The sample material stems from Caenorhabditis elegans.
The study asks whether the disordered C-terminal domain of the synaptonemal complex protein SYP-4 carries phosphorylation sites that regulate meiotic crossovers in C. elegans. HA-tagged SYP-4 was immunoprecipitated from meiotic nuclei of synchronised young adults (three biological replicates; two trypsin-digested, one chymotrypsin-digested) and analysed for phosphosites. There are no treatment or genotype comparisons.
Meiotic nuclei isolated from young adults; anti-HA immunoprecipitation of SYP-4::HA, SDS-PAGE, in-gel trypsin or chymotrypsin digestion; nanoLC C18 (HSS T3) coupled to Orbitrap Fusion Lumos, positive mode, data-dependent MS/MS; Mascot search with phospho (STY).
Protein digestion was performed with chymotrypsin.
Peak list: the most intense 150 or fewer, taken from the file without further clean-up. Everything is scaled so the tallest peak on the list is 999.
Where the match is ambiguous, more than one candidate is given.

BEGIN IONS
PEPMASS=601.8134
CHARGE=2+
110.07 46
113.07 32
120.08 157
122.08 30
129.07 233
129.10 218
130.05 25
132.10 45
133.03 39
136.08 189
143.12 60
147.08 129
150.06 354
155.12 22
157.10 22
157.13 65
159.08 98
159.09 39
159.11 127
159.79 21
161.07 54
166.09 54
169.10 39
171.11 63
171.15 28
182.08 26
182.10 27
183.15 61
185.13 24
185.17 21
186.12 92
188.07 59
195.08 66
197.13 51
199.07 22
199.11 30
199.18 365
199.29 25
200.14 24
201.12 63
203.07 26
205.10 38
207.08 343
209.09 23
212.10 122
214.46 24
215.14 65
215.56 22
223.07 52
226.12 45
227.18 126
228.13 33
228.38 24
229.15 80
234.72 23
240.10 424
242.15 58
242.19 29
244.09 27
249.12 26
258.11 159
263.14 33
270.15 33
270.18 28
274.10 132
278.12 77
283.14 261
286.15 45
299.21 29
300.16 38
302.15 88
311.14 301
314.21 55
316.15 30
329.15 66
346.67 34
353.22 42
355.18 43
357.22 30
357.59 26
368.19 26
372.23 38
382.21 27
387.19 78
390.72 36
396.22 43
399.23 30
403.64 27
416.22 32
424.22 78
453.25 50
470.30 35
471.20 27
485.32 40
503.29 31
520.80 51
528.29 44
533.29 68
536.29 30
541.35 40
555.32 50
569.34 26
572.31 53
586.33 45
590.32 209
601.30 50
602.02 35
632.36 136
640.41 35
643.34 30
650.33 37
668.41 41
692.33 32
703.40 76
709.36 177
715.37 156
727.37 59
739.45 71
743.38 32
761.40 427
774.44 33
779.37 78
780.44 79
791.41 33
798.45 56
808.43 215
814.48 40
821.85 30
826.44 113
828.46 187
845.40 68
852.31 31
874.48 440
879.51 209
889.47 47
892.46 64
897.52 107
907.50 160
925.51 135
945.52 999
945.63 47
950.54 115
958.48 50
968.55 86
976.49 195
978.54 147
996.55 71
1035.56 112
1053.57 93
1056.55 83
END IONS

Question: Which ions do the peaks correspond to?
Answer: 945.52 = y9 | 874.48 = y8 | 761.40 = y7 | 240.10 = b2-H2O | 150.06 = y1 | 207.08 = y2 | 311.14 = b3-H2O | 129.07 = AG internal | 808.43 = b7-H2O | 709.36 = b6-H2O | 907.50 = b8-H2O | 258.11 = b2 | 978.54 = b9-H2O | 632.36 = y6 | 925.51 = b8 | 826.44 = b7 | 1035.56 = b10-H2O | 897.52 = a8 | 1053.57 = b10 | 968.55 = a9 | 1056.55 = y10-NH3 | 424.22 = b4-H2O | 278.12 = y3 | 996.55 = b9 | 329.15 = b3 | 157.13 = AI-CO internal | 171.11 = VA internal | 143.12 = VA-CO internal | 727.37 = b6 | 798.45 = a7 | 286.15 = ER internal | 528.29 = y10-H2O++ | 355.18 = b6-H2O++ | 228.13 = VAG internal | 743.38 = y7-H2O | 399.23 = IER internal | 270.18 = VVA internal | 185.13 = AI internal

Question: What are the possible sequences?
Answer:
#1 EQAIERVVAGM (confidence 99%)

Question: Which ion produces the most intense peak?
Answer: The peak at m/z 945.52 belongs to y9, i.e. the last 9 residues (AIERVVAGM), charge 1+.

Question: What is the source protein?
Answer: AFG3-like protein spg-7 (spg-7, Q9N3T5), residues 531 to 541.

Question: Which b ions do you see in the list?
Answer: b2, b3, b6, b7, b8, b9 and b10.

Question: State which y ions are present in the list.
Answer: y1, y2, y3, y6, y7, y8 and y9.